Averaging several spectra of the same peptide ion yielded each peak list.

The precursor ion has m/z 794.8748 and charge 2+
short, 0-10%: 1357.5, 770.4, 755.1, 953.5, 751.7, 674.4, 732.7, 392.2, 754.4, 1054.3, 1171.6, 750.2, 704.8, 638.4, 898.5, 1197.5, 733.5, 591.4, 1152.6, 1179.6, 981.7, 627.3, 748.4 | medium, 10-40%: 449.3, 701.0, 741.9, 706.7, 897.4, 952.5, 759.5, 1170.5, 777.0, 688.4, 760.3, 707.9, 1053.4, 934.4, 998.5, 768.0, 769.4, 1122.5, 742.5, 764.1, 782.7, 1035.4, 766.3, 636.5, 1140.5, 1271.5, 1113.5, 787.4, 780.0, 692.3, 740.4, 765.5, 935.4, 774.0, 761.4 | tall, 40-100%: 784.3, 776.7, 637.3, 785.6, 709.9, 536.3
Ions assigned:
m/z 392.2: y3
m/z 449.3: y4
m/z 536.3: y5
m/z 637.3: y6
m/z 784.3: y7
m/z 897.4: y8
m/z 998.5: y9
m/z 1113.5: y10
m/z 1170.5: y11
m/z 1271.5: y12
m/z 636.5: y12++
m/z 709.9: y13++
m/z 759.5: y14++
m/z 591.4: b6
m/z 692.3: b7
m/z 952.5: b9
m/z 1053.4: b10
m/z 1140.5: b11
m/z 1197.5: b12
m/z 1357.5: b13
m/z 1152.6: y11-H2O
m/z 627.3: y12-H2O++
m/z 701.0: y13-H2O++
m/z 674.4: b7-H2O
m/z 787.4: b8-H2O
m/z 934.4: b9-H2O
m/z 1122.5: b11-H2O
m/z 1179.6: b12-H2O
m/z 785.6: parent-H2O++
m/z 638.4: y6 13C
m/z 898.5: y8 13C
m/z 935.4: b9-H2O 13C
m/z 953.5: b9 13C
m/z 1054.3: b10 13C
m/z 1171.6: y11 13C
Possible peptides: {"AVFTGDTLFTSGC[Carbamidomethyl]GR": "almost certain, 99%"}
Modified residues: carbamidomethylation on C13; Calculated monoisotopic mass: 1587.7351 Da; Matched intensity: 62%; Bond coverage: 13 of 14; Residues whose order the peaks leave open: G14-R15

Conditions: Material from Schizosaccharomyces pombe was analysed. Peptide fragmentation: CID. MS2 resolution: low (0.5 m/z tolerance).